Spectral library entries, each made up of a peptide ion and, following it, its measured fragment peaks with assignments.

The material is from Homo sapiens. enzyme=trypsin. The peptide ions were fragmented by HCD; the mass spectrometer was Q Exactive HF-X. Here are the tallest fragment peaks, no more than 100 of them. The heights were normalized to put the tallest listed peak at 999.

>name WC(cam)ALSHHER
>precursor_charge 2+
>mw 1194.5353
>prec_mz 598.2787
101.0006; 131
113.0722; 144
118.5959; 127
129.0666; 136
129.1035; 424
143.1194; 172
147.1141; 171
155.0824; 145
159.0788; 246
159.0924; 999 "imm. W"
168.0647; 164
170.0609; 160
171.0779; 208
175.1199; 332 "y1"
205.4973; 140
205.9976; 145
213.6239; 171
220.7147; 158
267.1583; 150
274.7064; 185
279.9330; 142
301.2940; 385
301.6972; 150
302.0994; 151
304.1617; 138 "y2"
319.1232; 169 "a2"
327.1486; 229
347.1212; 301 "b2"
389.7080; 184 "y6^2+"
403.9895; 177
412.0174; 157
425.2206; 173 "y7^2+"
432.2117; 358
505.2365; 495 "y8^2+"
578.2850; 187 "y4"
589.7658; 743 "precursor-NH3^2+"
614.5626; 177
665.3175; 418 "y5"
740.8741; 163
778.3942; 432 "y6"
849.4382; 854 "y7"
1009.4805; 315 "y8"
1089.3301; 163
$$$$
Match confidence: 99%

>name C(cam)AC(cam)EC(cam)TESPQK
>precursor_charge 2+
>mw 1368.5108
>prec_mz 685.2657
126.0560; 147
129.1031; 133 "y1-H2O"
133.0437; 642 "a1"
138.0554; 196
141.0666; 154
145.0503; 101
147.1136; 245 "y1"
168.0665; 176
187.0544; 119
204.0811; 999 "a2"
226.1205; 217 "int(PQ)"
232.0755; 560 "b2"
249.5438; 108
258.1478; 135 "y2-NH3"
290.0794; 111 "int(C(cam)E)"
301.2729; 284
301.3163; 797
326.3254; 110
354.2094; 110
372.2275; 745 "y3"
373.2258; 124
375.6931; 124
392.1088; 439 "b3"
450.1098; 109 "int(C(cam)EC(cam))"
459.2585; 549 "y4"
614.9579; 112
689.3465; 239 "y6"
774.4060; 121
821.9296; 116
849.3831; 496 "y7"
978.4186; 272 "y8"
1105.4053; 145
1138.4514; 550 "y9"
$$$$
Match confidence: 99%

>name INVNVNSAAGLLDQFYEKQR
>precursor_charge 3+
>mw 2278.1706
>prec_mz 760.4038
120.0814; 90 "imm. F"
126.0556; 112
138.0553; 137
138.6439; 95
142.1350; 129
172.5096; 101
175.1201; 194 "y1"
183.1139; 202
186.1246; 236
201.1242; 144
211.1076; 151 "b2-NH3"
214.1195; 382
226.1204; 215
228.1354; 999 "b2"
235.1092; 444
243.1350; 176
254.1507; 138
263.1046; 199
272.1633; 185
301.2892; 648
303.1770; 190 "y2"
311.1745; 102
327.2039; 163 "b3"
328.1589; 143 "int(NVN)"
358.2520; 151
367.2352; 192
368.2369; 290
385.2466; 295
386.2500; 503
397.7335; 132
419.2386; 107
424.2188; 110 "b4-NH3"
472.3435; 157
482.3251; 107
500.3354; 246
514.2666; 116
540.3183; 124 "b5"
565.3005; 626
565.7952; 325
569.3412; 247
579.2731; 124
625.3032; 114
685.3748; 437
723.3846; 180 "y5"
734.3806; 149 "y12^2+"
769.9002; 144 "y13^2+"
775.3972; 276
794.4568; 543
813.4201; 195 "y14^2+"
832.4116; 484
833.4020; 131
870.4379; 443 "y6"
920.4711; 171
945.5021; 158
976.9910; 194 "y17^2+"
998.5060; 141 "y7"
1027.0349; 180
1088.4205; 150
1113.5334; 244 "y8"
1129.5747; 338
1226.6292; 203 "y9"
1227.6139; 182
1396.7130; 150 "y11"
1397.6998; 193
1467.7419; 126 "y12"
$$$$
Match confidence: 99%